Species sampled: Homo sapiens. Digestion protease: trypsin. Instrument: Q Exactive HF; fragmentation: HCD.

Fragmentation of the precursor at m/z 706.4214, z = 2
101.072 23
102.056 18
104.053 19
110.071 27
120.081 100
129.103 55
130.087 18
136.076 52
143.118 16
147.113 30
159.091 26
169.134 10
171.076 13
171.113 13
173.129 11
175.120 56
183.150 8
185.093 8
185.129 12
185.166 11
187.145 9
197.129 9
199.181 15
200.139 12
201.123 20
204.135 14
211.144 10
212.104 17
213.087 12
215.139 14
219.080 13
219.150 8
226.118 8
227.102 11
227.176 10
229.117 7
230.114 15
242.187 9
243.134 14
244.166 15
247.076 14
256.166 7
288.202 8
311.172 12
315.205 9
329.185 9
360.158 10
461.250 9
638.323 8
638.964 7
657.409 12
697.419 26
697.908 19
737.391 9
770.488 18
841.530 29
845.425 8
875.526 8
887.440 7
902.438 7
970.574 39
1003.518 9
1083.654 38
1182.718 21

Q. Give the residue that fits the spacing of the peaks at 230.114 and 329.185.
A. The distance between the peaks is 99.071, which fits the residue mass of valine (V), 99.068.

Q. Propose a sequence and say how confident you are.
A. QTVLEALQQLIR
Conf.: 99%

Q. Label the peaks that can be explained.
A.
  175.120 y1
  288.202 y2
  657.409 y5
  770.488 y6
  841.530 y7
  970.574 y8
  1083.654 y9
  1182.718 y10
  230.114 b2
  329.185 b3
  212.104 b2-H2O
  213.087 b2-NH3
  311.172 b3-H2O
  101.072 a1
  697.419 precursor-H2O++
  697.908 precursor-NH3++
  102.056 imm E

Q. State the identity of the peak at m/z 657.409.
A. m/z 657.409, ion y5, the last 5 residues (QQLIR), charge 1+.

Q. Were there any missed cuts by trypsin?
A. Zero missed sites.

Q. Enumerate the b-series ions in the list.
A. b2 and b3.